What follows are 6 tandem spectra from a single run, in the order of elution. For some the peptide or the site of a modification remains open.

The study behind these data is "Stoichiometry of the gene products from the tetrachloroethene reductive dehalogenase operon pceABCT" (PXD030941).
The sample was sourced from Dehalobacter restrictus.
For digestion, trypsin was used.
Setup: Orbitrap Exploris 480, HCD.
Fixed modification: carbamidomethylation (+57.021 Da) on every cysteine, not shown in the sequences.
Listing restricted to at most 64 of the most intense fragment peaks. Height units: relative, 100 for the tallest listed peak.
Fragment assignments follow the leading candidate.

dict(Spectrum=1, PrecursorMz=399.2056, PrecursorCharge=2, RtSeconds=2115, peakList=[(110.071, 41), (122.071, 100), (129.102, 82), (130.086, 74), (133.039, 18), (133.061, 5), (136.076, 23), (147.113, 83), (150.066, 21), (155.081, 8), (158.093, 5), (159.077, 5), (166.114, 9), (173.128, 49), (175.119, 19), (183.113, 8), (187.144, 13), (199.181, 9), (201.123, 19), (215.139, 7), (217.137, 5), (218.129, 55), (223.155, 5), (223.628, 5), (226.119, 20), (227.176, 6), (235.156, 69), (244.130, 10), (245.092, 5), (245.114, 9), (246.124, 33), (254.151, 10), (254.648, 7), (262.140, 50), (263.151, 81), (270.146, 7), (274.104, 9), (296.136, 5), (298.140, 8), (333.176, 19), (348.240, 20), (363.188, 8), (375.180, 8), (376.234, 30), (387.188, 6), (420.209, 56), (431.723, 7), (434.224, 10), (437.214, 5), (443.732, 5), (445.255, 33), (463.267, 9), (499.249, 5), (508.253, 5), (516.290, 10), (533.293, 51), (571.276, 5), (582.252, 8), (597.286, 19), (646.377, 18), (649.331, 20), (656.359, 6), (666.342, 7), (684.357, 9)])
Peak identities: 147.11 = y1, 363.19 = y3, 434.22 = y4, 597.29 = y5, 201.12 = b2, 129.10 = y1-H2O, 130.09 = y1-NH3, 183.11 = b2-H2O, 173.13 = a2, 136.08 = imm Y
Peptide: SLYASEK
How sure: 65%
Other possibilities: -

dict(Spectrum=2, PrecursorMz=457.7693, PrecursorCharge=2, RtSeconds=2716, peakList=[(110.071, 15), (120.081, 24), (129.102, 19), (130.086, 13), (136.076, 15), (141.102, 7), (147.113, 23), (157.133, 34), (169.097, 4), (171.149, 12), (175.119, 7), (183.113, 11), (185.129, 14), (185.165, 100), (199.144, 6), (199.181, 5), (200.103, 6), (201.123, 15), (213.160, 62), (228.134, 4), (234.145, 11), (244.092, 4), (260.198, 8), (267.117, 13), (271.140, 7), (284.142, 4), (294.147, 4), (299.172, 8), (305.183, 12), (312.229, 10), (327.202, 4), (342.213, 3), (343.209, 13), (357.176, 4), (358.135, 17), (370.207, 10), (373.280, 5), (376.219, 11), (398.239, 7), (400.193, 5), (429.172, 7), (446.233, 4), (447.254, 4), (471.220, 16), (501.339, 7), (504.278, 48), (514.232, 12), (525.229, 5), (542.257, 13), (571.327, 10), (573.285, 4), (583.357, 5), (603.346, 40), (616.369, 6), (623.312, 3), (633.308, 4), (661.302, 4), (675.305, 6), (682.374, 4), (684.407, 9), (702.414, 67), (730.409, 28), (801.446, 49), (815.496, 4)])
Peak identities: 147.11 = y1, 260.20 = y2, 373.28 = y3, 501.34 = y4, 616.37 = y5, 730.41 = y6, 801.45 = y7, 185.13 = b2, 299.17 = b3, 542.26 = b5, 129.10 = y1-H2O, 130.09 = y1-NH3, 525.23 = b5-NH3, 157.13 = a2, 357.18 = internal-DQL, 358.14 = internal-NDQ, 429.17 = internal-ANDQ, 471.22 = internal-NDQL
Peptide: IANDQLIK
How sure: 98%
Other possibilities: -
Further peaks fit a co-eluting peptide: VIVVGAAASK/2 at m/z 457.79, with 213.16 = b2, 234.15 = y2, 305.18 = y3, 312.23 = b3, 376.22 = y4, 447.25 = y5, 504.28 = y6, 603.35 = y7, 702.41 = y8, 815.50 = y9

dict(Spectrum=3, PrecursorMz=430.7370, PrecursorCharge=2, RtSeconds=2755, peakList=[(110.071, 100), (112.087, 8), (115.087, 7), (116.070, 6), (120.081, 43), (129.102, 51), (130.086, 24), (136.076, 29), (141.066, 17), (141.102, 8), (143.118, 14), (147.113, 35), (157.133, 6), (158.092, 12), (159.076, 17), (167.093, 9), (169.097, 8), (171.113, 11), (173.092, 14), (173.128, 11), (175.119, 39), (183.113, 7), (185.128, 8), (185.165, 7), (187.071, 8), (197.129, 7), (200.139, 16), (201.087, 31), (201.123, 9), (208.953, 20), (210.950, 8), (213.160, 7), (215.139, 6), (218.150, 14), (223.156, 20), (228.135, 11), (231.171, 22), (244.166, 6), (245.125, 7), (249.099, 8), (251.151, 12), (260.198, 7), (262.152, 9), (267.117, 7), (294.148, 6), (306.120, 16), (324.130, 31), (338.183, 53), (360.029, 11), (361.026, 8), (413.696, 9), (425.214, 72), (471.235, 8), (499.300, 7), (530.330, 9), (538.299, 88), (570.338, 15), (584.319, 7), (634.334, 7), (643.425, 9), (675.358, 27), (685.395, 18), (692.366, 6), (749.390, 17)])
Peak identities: 147.11 = y1, 260.20 = y2, 530.33 = y5, 643.43 = y6, 129.10 = y1-H2O, 130.09 = y1-NH3
Peptide: CGIAQALK
How sure: 70%
Other possibilities: -

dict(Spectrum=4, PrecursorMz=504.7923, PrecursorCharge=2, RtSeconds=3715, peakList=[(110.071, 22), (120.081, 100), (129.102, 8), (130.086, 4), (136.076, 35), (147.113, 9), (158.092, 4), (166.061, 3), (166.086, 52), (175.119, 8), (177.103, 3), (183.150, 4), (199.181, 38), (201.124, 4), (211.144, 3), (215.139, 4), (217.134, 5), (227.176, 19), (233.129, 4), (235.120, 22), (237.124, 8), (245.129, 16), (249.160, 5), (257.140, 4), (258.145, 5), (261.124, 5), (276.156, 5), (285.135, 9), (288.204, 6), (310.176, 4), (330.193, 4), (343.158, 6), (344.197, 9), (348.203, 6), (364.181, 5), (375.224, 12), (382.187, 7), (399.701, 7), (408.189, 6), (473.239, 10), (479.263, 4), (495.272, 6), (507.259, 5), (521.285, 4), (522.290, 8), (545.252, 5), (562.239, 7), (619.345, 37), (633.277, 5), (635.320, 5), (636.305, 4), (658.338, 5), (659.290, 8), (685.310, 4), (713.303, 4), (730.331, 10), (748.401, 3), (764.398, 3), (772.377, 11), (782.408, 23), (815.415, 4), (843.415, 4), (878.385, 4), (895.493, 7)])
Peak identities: 147.11 = y1, 276.16 = y2, 375.22 = y3, 522.29 = y4, 619.35 = y5, 310.18 = y5++, 782.41 = y6, 895.49 = y7, 227.18 = b2, 129.10 = y1-H2O, 130.09 = y1-NH3, 258.15 = y2-H2O, 764.40 = y6-H2O, 199.18 = a2, 217.13 = internal-PF-CO, 233.13 = internal-YP-CO, 245.13 = internal-PF, 261.12 = internal-YP, 344.20 = internal-PFV, 408.19 = internal-YPF, 473.24 = internal-PFVE, 507.26 = internal-YPFV, 120.08 = imm F, 136.08 = imm Y
Peptide: ILYPFVEK
How sure: 99%
Other possibilities: -

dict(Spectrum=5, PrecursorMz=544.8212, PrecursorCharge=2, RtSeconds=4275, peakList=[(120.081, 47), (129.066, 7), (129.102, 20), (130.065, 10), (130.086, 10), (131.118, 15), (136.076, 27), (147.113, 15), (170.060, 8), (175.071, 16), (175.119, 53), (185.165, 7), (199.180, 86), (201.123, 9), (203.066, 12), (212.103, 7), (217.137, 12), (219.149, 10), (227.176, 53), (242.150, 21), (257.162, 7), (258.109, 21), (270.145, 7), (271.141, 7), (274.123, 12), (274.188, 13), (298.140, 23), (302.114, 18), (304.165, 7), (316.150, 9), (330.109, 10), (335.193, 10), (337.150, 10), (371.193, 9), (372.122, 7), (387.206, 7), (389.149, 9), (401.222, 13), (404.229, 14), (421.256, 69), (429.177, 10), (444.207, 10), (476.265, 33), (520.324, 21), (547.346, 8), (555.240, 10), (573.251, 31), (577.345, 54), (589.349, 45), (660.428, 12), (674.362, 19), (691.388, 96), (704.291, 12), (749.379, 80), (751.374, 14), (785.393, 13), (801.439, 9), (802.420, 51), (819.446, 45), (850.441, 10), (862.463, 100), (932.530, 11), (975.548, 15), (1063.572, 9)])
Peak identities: 175.12 = y1, 476.27 = y4, 589.35 = y5, 749.38 = y6, 862.46 = y7, 975.55 = y8, 227.18 = b2, 801.44 = b7, 199.18 = a2, 387.21 = internal-LLC
Peptide: LLLCLGMLR
How sure: 98%
Other possibilities: -

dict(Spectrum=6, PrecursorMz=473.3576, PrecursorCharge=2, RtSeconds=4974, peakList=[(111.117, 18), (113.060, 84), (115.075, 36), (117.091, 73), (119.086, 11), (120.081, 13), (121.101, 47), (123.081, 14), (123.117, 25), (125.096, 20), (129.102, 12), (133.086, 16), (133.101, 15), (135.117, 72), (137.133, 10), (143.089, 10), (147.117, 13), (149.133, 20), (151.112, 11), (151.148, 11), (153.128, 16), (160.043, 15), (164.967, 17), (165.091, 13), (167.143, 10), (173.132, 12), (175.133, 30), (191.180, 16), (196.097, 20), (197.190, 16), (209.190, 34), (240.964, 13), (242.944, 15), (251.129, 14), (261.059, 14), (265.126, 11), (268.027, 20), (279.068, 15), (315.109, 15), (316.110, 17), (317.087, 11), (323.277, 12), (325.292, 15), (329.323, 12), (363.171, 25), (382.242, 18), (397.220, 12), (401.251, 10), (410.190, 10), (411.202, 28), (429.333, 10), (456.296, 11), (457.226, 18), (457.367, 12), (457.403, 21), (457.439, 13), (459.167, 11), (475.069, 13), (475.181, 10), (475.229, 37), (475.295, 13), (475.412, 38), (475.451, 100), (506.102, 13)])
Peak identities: -
Peptide: not identified